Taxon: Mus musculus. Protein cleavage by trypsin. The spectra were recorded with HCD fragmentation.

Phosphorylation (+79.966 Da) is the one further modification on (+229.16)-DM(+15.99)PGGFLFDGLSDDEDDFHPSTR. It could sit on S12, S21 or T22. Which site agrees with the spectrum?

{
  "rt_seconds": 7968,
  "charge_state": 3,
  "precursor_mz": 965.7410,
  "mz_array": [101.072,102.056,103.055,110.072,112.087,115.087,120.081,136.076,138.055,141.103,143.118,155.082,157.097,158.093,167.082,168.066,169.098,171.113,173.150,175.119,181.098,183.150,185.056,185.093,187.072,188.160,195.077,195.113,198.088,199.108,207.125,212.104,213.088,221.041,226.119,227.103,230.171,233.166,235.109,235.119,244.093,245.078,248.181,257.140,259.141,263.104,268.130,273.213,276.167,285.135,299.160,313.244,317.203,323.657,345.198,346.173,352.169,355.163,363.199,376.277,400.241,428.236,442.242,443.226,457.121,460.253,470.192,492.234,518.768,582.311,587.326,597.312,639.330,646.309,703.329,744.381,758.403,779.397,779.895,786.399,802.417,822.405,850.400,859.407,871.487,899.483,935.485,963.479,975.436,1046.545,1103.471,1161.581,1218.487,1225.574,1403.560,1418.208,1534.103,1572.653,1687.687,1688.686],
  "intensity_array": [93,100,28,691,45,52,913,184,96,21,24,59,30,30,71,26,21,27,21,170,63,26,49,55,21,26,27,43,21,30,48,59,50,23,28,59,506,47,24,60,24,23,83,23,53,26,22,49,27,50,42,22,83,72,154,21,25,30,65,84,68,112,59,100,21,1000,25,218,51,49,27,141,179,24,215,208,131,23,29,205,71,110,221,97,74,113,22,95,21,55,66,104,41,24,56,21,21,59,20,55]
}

Looking at y4 at 460.253, y5 at 597.312 and y6 at 744.381, the match is with S12, not with S21. y4 at 460.253, y5 at 597.312 and y6 at 744.381 can be matched with the modification on S12, but not with it on T22. site: S12 | peptide: (+229.16)-DM(+15.99)PGGFLFDGLS(+79.97)DDEDDFHPSTR.

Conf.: very strong
Interpreted peaks: 102.056 is E immonium, 110.072 is H immonium, 112.087 is R-NH3 immonium, 120.081 is F immonium, 143.118 is int(GL-CO), 155.082 is int(PG), 157.097 is int(PS-CO), 158.093 is y1-NH3, 167.082 is int(PS-H2O), 171.113 is int(GL), 175.119 is y1, 185.093 is int(PS), 207.125 is int(HP-CO), 212.104 is int(PGG), 230.171 is tag ion, 235.109 is int(FD-CO), 235.119 is int(HP), 245.078 is int(DE), 257.140 is int(FH-CO), 259.141 is y2-NH3, 263.104 is int(FD), 276.167 is y2, 285.135 is int(FH), 299.160 is y5(2+), 317.203 is a1, 345.198 is b1, 346.173 is y3-NH3, 363.199 is y3, 428.236 is b2-CH4SO, 442.242 is y4-H2O, 443.226 is y4-NH3, 460.253 is y4, 492.234 is b2, 582.311 is b4-CH4SO, 597.312 is y5, 639.330 is b5-CH4SO, 646.309 is b4, 703.329 is b5, 744.381 is y6, 786.399 is b6-CH4SO, 822.405 is a6, 850.400 is b6, 859.407 is y7, 899.483 is b7-CH4SO, 935.485 is a7, 963.479 is b7, 1103.471 is y9, 1161.581 is b9-CH4SO, 1225.574 is b9, 1572.653 is y14-H3PO4, 1687.687 is y15-H3PO4